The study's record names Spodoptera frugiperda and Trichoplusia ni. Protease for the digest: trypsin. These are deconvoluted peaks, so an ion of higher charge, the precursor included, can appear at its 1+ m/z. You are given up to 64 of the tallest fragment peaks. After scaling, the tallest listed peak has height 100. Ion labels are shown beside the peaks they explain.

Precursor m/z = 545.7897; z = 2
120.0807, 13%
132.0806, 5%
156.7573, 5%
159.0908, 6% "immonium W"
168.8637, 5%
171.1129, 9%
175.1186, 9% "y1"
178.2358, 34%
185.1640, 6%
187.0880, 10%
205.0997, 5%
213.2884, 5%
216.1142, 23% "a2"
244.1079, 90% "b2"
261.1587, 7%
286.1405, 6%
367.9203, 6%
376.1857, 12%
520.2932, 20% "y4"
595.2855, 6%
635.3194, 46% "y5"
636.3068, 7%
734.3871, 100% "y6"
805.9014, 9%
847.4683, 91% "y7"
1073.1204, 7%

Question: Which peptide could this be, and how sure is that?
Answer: GWIVDTMLR
Assignment confidence: secure, 99%

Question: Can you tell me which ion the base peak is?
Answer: m/z 734.3871 corresponds to y6, i.e. the last 6 residues (VDTMLR), charge 1+.

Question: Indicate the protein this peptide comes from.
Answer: Uncharacterized protein LOC118270414 (LOC118270414, A0A9R0DVP8, Spodoptera frugiperda), residues 311 to 319 (other genes whose proteins hold it: 2).

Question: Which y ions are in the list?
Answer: y1, y4, y5, y6 and y7.